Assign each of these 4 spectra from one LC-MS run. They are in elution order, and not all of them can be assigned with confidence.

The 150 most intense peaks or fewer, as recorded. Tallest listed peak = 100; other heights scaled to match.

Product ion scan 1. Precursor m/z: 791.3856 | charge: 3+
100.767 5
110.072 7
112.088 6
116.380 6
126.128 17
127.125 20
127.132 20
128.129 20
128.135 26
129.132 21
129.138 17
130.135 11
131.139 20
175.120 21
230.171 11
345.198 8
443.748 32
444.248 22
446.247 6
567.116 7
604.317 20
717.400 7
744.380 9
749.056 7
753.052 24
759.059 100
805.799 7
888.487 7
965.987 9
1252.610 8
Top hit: [TMT6plex]-DTASLSTTPSES[Phospho]PRAQATSR
Match probability: 0.60
Not ruled out: [TMT6plex]-DTASLSTT[Phospho]PSESPRAQATSR (confidence 0.10); [TMT6plex]-DTASLSTTPS[Phospho]ESPRAQATSR (confidence 0.05); [TMT6plex]-DTASLS[Phospho]TTPSESPRAQATSR (confidence 0.05); other (confidence 0.20)
These differ only in where the modification sits.
Explained peaks (first sequence): imm R-NH3 112.088, reporter ion 126.128, reporter ion 127.125, reporter ion 127.132, reporter ion 128.129, reporter ion 128.135, reporter ion 129.132, reporter ion 129.138, reporter ion 130.135, reporter ion 131.139, y1 175.120, cleaved tag 230.171, b1 345.198, y8 2+ 443.748, y8 2+ isotope 444.248, b2 446.247, b4 604.317, b5 717.400

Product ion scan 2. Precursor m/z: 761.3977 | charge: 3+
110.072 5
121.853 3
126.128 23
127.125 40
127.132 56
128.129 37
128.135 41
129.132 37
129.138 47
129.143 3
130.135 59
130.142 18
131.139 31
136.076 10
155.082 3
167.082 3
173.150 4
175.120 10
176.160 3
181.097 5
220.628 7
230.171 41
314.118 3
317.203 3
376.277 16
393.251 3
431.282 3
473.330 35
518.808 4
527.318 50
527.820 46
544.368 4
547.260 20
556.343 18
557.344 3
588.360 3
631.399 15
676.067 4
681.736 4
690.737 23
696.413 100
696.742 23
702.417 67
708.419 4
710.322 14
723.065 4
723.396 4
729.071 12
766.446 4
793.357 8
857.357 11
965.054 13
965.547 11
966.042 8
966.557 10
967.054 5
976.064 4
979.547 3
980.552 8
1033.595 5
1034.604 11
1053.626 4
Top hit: [TMT6plex]-SRT[Phospho]PSLPT[Phospho]PPTREPK[TMT6plex]
Match probability: 0.50
Not ruled out: [TMT6plex]-SRT[Phospho]PS[Phospho]LPTPPTREPK[TMT6plex] (confidence 0.30); [TMT6plex]-SRTPS[Phospho]LPT[Phospho]PPTREPK[TMT6plex] (confidence 0.10)
These differ only in where the modification sits.
Explained peaks (first sequence): reporter ion 126.128, reporter ion 127.125, reporter ion 127.132, reporter ion 128.129, reporter ion 128.135, reporter ion 129.132, reporter ion 129.138, reporter ion 129.143, reporter ion 130.135, reporter ion 130.142, reporter ion 131.139, cleaved tag 230.171, b1 317.203, y1 376.277, y2 473.330, y7-NH3 2+ 518.808, y7 2+ 527.318, y7 2+ isotope 527.820, b3-H3PO4 556.343, b3-H3PO4 isotope 557.344, y7 1053.626

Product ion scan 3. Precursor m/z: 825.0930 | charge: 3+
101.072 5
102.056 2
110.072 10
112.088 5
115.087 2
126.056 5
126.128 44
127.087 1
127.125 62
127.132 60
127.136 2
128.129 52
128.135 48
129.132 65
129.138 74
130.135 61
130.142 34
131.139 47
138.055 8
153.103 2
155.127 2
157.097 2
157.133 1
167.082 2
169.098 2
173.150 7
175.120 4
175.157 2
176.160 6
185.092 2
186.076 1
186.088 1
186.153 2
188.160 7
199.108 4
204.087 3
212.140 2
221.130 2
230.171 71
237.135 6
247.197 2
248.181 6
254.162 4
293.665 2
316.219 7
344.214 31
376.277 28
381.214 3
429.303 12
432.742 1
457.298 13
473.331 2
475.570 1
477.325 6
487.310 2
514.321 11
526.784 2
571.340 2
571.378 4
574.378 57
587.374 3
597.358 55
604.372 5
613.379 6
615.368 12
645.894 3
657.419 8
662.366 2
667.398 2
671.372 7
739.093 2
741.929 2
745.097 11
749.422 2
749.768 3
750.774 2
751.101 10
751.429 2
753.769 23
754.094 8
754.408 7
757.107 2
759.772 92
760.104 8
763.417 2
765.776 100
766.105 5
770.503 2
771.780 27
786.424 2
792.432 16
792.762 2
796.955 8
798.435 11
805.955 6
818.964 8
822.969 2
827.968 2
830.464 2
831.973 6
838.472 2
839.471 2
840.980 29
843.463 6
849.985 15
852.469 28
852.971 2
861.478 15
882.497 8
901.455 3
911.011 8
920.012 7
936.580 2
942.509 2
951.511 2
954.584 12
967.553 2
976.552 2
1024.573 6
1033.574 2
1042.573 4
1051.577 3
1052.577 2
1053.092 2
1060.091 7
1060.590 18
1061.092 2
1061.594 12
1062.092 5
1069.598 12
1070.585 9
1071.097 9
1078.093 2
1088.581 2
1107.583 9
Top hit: [TMT6plex]-NLGT[Phospho]PTSSTPRPSIT[Phospho]PTK[TMT6plex]
Match probability: 0.80
Not ruled out: [TMT6plex]-NLGTPT[Phospho]SSTPRPSIT[Phospho]PTK[TMT6plex] (confidence 0.10)
These differ only in where the modification sits.
Explained peaks (first sequence): imm R-NH3 112.088, reporter ion 126.128, reporter ion 127.125, reporter ion 127.132, reporter ion 127.136, reporter ion 128.129, reporter ion 128.135, reporter ion 129.132, reporter ion 129.138, reporter ion 130.135, reporter ion 130.142, reporter ion 131.139, cleaved tag 230.171, a1 316.219, b1 344.214, y1 376.277, a2 429.303, b2 457.298, y2 477.325, b3 514.321, y7 2+ 526.784, y3 574.378, b4-H3PO4 597.358, y9-H3PO4 2+ 604.372, y4-H3PO4 657.419, b11-H3PO4 2+ 662.366, y12-H3PO4 2+ 741.929, b13-H3PO4 2+ 754.408, y5-H3PO4 770.503, precursor-H3PO4 3+ 792.432, precursor-H3PO4 3+ isotope 792.762, y14-H3PO4 2+ 840.980, b7-H3PO4 882.497, b15-H3PO4 2+ 901.455, y7-H3PO4 954.584

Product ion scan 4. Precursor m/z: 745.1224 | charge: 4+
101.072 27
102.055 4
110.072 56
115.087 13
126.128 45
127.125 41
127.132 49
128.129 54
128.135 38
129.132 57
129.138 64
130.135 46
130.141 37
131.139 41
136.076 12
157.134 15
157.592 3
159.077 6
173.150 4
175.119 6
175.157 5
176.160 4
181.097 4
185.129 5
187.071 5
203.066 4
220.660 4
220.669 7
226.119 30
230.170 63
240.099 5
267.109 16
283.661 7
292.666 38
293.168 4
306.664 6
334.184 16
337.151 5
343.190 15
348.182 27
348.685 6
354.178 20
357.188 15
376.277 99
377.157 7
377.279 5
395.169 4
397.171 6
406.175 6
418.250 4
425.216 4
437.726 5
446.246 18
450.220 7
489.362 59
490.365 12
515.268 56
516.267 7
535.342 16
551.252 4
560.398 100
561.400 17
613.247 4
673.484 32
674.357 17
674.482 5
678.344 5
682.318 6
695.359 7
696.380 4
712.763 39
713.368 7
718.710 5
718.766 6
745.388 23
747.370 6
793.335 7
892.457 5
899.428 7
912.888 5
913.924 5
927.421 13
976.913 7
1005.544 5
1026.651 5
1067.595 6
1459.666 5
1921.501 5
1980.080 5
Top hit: [TMT6plex]-SES[Phospho]PTADSDASSLHEQPQQIAIK[TMT6plex]
Match probability: 0.85
Not ruled out: other (confidence 0.15)
Explained peaks: imm Q 101.072, imm E 102.055, imm H 110.072, reporter ion 126.128, reporter ion 127.125, reporter ion 127.132, reporter ion 128.129, reporter ion 128.135, reporter ion 129.132, reporter ion 129.138, reporter ion 130.135, reporter ion 130.141, reporter ion 131.139, internal-IA-CO 157.134, internal-AS 159.077, internal-IA 185.129, internal-AD 187.071, internal-DS 203.066, internal-QP 226.119, cleaved tag 230.170, internal-HE 267.109, internal-QPQ 354.178, y1 376.277, internal-HEQ-H2O 377.157, y1 isotope 377.279, internal-HEQ 395.169, a2 418.250, internal-SSLH 425.216, b2 446.246, y2 489.362, y2 isotope 490.365, b3-H3PO4 515.268, b3-H3PO4 isotope 516.267, y3 560.398, y3 isotope 561.400, b3 613.247, y4 673.484, y4 isotope 674.482, b5-H3PO4 713.368, b5-H2O 793.335, b7-H3PO4 899.428, b16-H3PO4 2+ 927.421, y7 1026.651

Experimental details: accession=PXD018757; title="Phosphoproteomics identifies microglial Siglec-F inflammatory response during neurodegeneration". The material is from Mus musculus. Phosphoproteomics of mouse models of neurodegeneration (CK-p25, 5XFAD, Tau P301S) in hippocampus and cortex, compared with wild-type or control mice. TMT-multiplexed peptides were enriched for phosphotyrosine, MAPK/CDK substrate motifs or global phosphopeptides. Sample details: method: TMT labelled, phosphopeptide enrichment, LC-MS/MS. Proteins were subjected to digestion with trypsin. Method used for fragmentation: HCD.